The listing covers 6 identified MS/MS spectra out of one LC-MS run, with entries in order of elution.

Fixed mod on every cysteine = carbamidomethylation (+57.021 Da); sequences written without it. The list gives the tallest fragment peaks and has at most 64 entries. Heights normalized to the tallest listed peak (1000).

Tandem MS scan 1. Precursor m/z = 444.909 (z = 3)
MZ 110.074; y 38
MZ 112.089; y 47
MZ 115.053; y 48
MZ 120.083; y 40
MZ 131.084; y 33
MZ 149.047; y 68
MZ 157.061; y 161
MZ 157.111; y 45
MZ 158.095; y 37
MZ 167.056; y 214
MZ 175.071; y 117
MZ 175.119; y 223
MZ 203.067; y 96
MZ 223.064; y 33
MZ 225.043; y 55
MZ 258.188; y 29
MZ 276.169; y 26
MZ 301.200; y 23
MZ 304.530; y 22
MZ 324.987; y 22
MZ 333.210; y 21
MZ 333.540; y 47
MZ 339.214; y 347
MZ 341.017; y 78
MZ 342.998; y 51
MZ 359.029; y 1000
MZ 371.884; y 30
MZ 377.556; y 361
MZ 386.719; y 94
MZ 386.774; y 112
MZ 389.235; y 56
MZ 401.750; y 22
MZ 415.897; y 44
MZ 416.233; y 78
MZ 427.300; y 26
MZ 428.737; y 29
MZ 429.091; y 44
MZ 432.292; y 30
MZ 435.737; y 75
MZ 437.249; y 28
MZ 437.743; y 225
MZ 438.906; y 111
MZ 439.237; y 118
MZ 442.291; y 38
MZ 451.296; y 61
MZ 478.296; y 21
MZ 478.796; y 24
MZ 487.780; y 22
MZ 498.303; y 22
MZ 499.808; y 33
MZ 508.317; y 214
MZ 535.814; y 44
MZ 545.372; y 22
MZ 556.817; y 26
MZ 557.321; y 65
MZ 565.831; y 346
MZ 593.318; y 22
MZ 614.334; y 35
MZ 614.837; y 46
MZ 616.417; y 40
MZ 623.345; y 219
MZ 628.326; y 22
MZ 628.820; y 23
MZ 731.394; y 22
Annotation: y9+++ at 377.556, y8+++ at 339.214, y9++ at 565.831, y1 at 175.119, y10++ at 623.345, y8++ at 508.317, precursor-NH3+++ at 439.237, a2 at 175.071, y6++ at 386.774, precursor-H2O+++ at 438.906, b2 at 203.067, y9-NH3++ at 557.321, y7++ at 451.296, y10-NH3++ at 614.837, y10+++ at 415.897, y5 at 616.417, y7-H2O++ at 442.291, y1-NH3 at 158.095, y10-H2O++ at 614.334, y8-NH3++ at 499.808, y3 at 432.292, y2 at 276.169, y4 at 545.372
Ranked matches:
1) SDDNEK(me2)ALK(me2)TR (prob. 0.90)
Elemental formula: C55H97N17O21 | Theoretical neutral mass: 1331.7045 Da | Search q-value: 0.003 | Observed mass: 1331.705 Da

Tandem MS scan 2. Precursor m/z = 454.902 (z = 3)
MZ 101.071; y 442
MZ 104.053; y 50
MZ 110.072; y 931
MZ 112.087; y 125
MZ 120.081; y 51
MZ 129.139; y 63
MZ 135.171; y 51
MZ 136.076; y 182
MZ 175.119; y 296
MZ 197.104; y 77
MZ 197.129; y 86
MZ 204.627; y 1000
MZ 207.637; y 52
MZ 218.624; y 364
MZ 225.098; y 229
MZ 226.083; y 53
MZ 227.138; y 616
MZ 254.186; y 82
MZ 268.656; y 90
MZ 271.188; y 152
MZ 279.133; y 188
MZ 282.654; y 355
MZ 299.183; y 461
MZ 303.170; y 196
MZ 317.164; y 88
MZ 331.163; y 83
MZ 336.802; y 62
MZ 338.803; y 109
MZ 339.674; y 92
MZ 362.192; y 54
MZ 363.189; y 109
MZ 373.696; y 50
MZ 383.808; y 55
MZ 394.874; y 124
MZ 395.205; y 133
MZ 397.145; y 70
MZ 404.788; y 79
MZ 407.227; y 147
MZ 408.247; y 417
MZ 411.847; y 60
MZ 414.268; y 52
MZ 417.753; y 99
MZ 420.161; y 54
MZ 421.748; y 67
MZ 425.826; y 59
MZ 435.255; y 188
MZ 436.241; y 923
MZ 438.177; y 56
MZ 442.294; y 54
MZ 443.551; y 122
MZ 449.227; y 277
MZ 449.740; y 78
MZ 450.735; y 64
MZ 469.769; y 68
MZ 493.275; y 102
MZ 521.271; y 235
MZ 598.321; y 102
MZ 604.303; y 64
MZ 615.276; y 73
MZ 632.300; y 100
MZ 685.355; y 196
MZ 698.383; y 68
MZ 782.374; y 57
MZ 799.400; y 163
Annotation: H immonium at 110.072, b4 at 436.241, b3 at 299.183, Q immonium at 101.071, a4 at 408.247, b4++ at 218.624, b5++ at 282.654, precursor-NH3+++ at 449.227, internal NSYK(me2) at 521.271, y5 at 685.355, y2 at 279.133, y3 at 435.255, Y immonium at 136.076, y6 at 799.400, a3 at 271.188, internal SYK(me2) at 407.227, y4 at 598.321, b6++ at 339.674, b6-NH3++ at 331.163, internal K(me2)P at 254.186, y6-NH3 at 782.374
Ranked matches:
1) R(me2)GGHQNSYK(me2)PY (prob. 0.85)
Elemental formula: C61H91N19O17 | Theoretical neutral mass: 1361.6840 Da | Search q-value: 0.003 | Observed mass: 1361.684 Da

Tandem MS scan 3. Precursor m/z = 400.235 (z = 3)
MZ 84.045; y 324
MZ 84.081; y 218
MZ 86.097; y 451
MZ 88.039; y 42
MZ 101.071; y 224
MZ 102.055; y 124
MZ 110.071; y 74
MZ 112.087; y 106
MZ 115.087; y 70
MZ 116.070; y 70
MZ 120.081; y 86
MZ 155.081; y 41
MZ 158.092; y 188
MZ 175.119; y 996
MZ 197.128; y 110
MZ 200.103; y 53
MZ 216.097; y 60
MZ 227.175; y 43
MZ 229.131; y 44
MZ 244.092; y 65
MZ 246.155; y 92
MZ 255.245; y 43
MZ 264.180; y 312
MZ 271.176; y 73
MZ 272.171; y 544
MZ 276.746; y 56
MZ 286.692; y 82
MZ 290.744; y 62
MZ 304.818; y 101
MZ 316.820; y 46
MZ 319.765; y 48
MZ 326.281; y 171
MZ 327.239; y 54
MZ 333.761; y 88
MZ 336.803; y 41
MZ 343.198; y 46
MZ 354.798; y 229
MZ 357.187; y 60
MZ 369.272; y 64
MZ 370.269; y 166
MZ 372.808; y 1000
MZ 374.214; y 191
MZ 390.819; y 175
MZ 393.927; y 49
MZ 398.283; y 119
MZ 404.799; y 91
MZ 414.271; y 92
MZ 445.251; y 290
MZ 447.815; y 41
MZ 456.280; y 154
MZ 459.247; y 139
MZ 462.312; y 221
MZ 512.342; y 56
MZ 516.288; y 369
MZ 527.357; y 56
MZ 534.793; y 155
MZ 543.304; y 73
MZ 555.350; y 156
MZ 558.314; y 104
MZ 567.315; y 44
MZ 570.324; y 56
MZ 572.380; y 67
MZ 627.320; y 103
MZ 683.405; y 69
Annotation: y1 at 175.119, L/I immonium at 86.097, y5 at 516.288, E-H2O immonium at 84.045, y4 at 445.251, Q immonium at 101.071, y3 at 374.214, y1-NH3 at 158.092, b5 at 555.350, y10-NH3++ at 534.793, b4 at 456.280, E immonium at 102.055, R-NH3 immonium at 112.087, y6-NH3 at 627.320, y2 at 246.155, y10++ at 543.304, b6 at 683.405, y3-NH3 at 357.187, a5 at 527.357, b3 at 327.239, internal GK(me2)E at 343.198, y2-NH3 at 229.131
Ranked matches:
1) LGK(me2)EVQAAQAR (prob. 0.85)
Elemental formula: C51H91N17O16 | Theoretical neutral mass: 1197.6830 Da | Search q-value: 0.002 | Observed mass: 1197.683 Da

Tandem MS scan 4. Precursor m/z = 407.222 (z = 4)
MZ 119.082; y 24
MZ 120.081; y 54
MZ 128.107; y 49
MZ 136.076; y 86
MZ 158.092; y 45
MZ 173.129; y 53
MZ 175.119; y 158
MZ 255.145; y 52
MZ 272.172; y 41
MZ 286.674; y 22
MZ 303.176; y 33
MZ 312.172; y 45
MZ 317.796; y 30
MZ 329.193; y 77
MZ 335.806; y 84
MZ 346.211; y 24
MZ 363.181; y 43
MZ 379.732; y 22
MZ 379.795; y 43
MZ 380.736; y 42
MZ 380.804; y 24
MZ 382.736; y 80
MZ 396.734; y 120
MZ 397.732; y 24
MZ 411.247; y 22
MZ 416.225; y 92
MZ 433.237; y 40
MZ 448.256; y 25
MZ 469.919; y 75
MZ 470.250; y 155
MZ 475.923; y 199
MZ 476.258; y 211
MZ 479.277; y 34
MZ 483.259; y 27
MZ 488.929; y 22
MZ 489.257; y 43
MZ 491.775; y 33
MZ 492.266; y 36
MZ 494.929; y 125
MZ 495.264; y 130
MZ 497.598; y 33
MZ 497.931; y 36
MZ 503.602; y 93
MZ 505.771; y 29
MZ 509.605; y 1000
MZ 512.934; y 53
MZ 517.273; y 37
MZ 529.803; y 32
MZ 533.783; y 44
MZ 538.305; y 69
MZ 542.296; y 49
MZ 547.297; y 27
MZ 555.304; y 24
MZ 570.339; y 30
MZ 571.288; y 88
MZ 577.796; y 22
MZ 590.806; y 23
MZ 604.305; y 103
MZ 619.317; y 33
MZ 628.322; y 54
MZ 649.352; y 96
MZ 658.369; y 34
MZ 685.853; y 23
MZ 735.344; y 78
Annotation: y13+++ at 509.605, y12+++ isotope at 476.258, y12+++ at 475.923, y1 at 175.119, y6 at 604.305, y4 at 416.225, y10++ at 571.288, Y immonium at 136.076, y7 at 735.344, y3 at 329.193, a2 at 173.129, y2-NH3 at 255.145, y1-NH3 at 158.092, y2 at 272.172, b11+++ at 433.237, y5 at 517.273, b9++ at 555.304, b5++ at 286.674
Ranked matches:
1) VTQK(me2)SYK(me2)MSTSGPR (prob. 0.90)
Elemental formula: C70H120N20O22S | Theoretical neutral mass: 1624.8607 Da | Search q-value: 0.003 | Observed mass: 1624.859 Da

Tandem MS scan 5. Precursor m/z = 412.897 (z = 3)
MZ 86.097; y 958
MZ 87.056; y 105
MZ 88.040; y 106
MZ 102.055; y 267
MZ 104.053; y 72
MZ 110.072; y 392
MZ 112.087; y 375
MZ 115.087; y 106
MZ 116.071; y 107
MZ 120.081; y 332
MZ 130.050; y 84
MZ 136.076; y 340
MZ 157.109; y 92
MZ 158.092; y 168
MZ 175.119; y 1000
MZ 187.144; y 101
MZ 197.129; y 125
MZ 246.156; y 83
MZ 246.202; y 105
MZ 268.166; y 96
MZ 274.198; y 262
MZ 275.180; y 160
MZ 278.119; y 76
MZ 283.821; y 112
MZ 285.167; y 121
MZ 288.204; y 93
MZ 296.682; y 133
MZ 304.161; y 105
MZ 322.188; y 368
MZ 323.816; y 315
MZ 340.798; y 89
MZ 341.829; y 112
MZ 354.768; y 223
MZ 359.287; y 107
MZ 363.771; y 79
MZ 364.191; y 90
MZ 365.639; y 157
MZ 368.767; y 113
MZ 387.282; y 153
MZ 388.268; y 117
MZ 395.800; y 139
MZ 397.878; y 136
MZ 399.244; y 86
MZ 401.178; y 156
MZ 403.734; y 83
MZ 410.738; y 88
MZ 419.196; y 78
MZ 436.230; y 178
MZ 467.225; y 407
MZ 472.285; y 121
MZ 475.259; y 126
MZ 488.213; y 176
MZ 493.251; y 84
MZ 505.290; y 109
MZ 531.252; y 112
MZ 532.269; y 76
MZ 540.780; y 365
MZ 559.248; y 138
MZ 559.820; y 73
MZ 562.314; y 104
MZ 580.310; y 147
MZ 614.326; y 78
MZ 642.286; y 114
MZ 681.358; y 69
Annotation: y1 at 175.119, R-NH3 immonium at 112.087, y8++ at 540.780, b2-NH3++ at 136.076, F immonium at 120.081, E immonium at 102.055, y3 at 436.230, y1-NH3 at 158.092, y4++ at 296.682, y7++ at 475.259, N immonium at 87.056, y1-H2O at 157.109, y6++ at 410.738, y8-NH3++ at 532.269, M immonium at 104.053
Ranked matches:
1) K(me2)MEVEK(me2)FNR (prob. 0.90)
Elemental formula: C55H93N15O15S | Theoretical neutral mass: 1235.6696 Da | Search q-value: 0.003 | Observed mass: 1235.669 Da

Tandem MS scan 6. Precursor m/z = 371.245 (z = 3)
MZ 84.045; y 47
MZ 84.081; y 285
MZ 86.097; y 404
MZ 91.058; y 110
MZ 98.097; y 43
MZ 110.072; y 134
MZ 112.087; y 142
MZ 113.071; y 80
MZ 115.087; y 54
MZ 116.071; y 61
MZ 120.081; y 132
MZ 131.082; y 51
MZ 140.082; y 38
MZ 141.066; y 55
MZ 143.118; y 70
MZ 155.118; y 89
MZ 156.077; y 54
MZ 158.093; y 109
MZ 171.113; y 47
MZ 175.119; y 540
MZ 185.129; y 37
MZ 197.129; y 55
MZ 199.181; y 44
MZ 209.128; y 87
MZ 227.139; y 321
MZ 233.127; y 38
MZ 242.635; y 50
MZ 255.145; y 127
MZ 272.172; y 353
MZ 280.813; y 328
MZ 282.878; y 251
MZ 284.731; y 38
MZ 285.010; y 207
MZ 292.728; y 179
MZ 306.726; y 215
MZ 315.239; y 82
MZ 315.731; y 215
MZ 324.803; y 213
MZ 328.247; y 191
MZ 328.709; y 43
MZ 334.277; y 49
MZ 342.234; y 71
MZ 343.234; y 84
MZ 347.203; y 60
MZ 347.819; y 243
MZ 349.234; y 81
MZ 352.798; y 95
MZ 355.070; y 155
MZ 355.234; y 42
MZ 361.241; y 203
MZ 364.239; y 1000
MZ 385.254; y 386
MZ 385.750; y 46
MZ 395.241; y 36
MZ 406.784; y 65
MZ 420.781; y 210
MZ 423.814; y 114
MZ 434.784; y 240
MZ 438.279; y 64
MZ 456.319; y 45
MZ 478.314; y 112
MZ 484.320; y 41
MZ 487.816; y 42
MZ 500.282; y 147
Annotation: b6++ at 364.239, y1 at 175.119, L/I immonium at 86.097, y3 at 385.254, y2 at 272.172, b2-NH3 at 227.139, y7++ at 434.784, b5++ at 306.726, b7++ at 420.781, y4 at 500.282, R-NH3 immonium at 112.087, y2-NH3 at 255.145, y1-NH3 at 158.093, b3 at 343.234, a3 at 315.239, y8+++ at 342.234, b4 at 456.319, y5++ at 328.709, b6-H2O++ at 355.234
Ranked matches:
1) SK(me2)VLK(me2)DLPR (prob. 0.85)
Elemental formula: C51H94N14O13 | Theoretical neutral mass: 1110.7125 Da | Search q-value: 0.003 | Observed mass: 1110.713 Da

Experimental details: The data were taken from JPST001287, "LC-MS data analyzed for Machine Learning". Biological source: Mus musculus. Liver homogenized in phase-transfer surfactant, reduced (TCEP), alkylated (iodoacetamide), digested with trypsin and Lys-C, StageTip C18 desalted; optional light/heavy dimethyl labelling; nanoLC (EASY-nLC 1000, C18) with Q Exactive MS/MS. Digestion was done with trypsin. Which instrument? Q Exactive.